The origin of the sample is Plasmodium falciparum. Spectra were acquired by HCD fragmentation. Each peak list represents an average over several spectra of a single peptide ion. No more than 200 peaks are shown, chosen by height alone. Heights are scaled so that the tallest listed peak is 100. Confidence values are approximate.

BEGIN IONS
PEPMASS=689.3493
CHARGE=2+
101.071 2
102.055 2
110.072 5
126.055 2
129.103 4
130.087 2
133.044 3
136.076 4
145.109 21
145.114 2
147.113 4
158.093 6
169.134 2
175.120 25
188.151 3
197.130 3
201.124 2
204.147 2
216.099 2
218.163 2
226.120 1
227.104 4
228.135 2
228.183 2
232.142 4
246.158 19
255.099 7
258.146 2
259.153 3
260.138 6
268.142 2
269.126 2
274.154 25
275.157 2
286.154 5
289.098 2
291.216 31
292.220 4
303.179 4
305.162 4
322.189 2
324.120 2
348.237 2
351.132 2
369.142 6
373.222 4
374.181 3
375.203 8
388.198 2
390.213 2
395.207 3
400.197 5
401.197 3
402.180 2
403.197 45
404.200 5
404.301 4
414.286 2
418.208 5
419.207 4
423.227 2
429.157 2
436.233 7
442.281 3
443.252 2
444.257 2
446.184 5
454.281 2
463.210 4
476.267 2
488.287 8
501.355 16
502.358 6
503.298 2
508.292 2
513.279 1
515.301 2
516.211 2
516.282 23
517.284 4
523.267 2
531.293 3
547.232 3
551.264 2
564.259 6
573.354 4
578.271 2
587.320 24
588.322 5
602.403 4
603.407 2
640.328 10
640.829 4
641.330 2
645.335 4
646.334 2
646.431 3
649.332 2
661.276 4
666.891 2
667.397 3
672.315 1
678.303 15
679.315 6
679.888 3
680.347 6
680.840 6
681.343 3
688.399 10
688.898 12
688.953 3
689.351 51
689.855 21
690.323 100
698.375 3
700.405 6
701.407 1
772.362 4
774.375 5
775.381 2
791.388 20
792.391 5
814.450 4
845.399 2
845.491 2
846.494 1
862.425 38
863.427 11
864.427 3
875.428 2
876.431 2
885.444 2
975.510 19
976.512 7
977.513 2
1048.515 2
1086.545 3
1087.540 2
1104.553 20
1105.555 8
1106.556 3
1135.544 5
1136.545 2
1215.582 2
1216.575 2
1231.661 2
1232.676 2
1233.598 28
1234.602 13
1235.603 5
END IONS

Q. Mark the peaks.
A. 101.071 (immonium Q), 102.055 (immonium E), 133.044 (immonium C(cam)), 145.109 (whole tag), 158.093 (y1-NH3), 175.120 (y1), 216.099 (NT internal), 228.135 (LN internal), 246.158 (a1), 274.154 (b1), 275.157 (b1+i), 286.154 (y2-NH3), 289.098 (C(+57.02)Q internal), 303.179 (y2), 375.203 (a2), 403.197 (b2), 404.200 (b2+i), 446.184 (y3-NH3), 463.210 (y3), 488.287 (a3), 516.282 (b3), 517.284 (b3+i), 547.232 (y4-NH3), 564.259 (y4), 587.320 (b4), 588.322 (b4+i), 661.276 (y5-NH3), 678.303 (y5), 679.315 (y5+i), 680.347 (precursor-H2O^2), 680.840 (precursor-NH3^2), 681.343 (precursor-NH3^2+i), 689.351 (precursor^2), 689.855 (precursor^2+i), 700.405 (b5), 701.407 (b5+i), 791.388 (y6), 792.391 (y6+i), 814.450 (b6), 845.399 (y7-NH3), 862.425 (y7), 863.427 (y7+i), 864.427 (y7+2i), 975.510 (y8), 976.512 (y8+i), 977.513 (y8+2i), 1086.545 (y9-H2O), 1087.540 (y9-H2O+i), 1104.553 (y9), 1105.555 (y9+i), 1106.556 (y9+2i)

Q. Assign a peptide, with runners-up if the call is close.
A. (+144.10)-EEIALNTC(+57.02)QR - almost certain, 99%

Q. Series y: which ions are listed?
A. y1, y2, y3, y4, y5, y6, y7, y8 and y9.